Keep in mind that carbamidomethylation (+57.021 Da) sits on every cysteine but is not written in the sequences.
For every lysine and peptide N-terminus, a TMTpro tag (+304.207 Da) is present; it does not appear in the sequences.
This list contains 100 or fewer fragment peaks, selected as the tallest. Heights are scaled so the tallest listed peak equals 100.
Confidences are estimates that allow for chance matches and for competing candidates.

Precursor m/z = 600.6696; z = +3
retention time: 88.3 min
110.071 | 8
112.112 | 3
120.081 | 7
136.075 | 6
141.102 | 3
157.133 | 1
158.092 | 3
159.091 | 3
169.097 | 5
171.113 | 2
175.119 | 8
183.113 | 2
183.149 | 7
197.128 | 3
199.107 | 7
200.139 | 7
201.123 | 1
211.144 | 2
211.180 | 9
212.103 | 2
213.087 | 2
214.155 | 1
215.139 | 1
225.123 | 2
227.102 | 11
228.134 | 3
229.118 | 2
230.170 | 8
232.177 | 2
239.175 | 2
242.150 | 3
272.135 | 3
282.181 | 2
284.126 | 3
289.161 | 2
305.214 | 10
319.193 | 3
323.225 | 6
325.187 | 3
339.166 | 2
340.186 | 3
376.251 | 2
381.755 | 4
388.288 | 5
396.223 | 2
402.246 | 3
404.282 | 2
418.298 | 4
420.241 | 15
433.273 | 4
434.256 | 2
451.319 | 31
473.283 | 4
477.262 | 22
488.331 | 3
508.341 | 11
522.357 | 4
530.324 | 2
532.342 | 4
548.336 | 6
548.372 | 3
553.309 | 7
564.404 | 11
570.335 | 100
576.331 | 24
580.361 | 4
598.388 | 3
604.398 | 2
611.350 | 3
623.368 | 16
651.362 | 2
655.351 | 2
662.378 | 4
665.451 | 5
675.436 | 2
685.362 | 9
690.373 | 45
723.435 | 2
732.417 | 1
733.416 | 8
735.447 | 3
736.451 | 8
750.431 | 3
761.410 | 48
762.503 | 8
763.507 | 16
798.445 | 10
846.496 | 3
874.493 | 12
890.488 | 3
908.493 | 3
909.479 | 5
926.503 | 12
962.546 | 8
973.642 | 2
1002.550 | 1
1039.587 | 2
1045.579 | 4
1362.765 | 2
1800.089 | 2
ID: N(deam)GVNALQLDPALNR, probability 99%
Chemical formula: C71[13C]7H131N21[15N]2O25 | Calculated mass: 1798.9862 Da | Bond coverage: 13 of 13 | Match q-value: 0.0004 | Protein's organism: Mus musculus | Stretches of unproven order: none
Ion assignments: 141.102 internal PA-CO, 158.092 y1-NH3, 169.097 internal PA, 175.119 y1, 200.139 internal LN-CO, 201.123 internal LD-CO, 213.087 internal DP, 214.155 internal LQ-CO, 228.134 internal LN, 229.118 internal LD, 242.150 internal LQ, 272.135 y2-NH3, 282.181 internal PAL, 284.126 internal DPA, 289.161 y2, 305.214 intact tag, 396.223 internal PALN, 402.246 y3, 420.241 b1, 473.283 y4, 477.262 b2, 548.336 a3, 553.309 y5-NH3, 570.335 y5, 576.331 b3, 662.378 y12²⁺, 685.362 y6, 690.373 b4, 733.416 a5, 761.410 b5, 798.445 y7, 846.496 a6, 874.493 b6, 908.493 y8-H2O, 909.479 y8-NH3, 926.503 y8, 1002.550 b7, 1039.587 y9

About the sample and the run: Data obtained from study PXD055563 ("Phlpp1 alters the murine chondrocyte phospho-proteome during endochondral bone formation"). Sample from Mus musculus. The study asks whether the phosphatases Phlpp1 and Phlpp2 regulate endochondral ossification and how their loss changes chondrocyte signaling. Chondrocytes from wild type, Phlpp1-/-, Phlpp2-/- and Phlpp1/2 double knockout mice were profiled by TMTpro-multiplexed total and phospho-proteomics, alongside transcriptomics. Sample conditions: material: chondrocytes; extract: total protein (unenriched); fraction: 10. Proteins were proteolysed with trypsin. Tandem mass spectra were obtained on Orbitrap Fusion Lumos.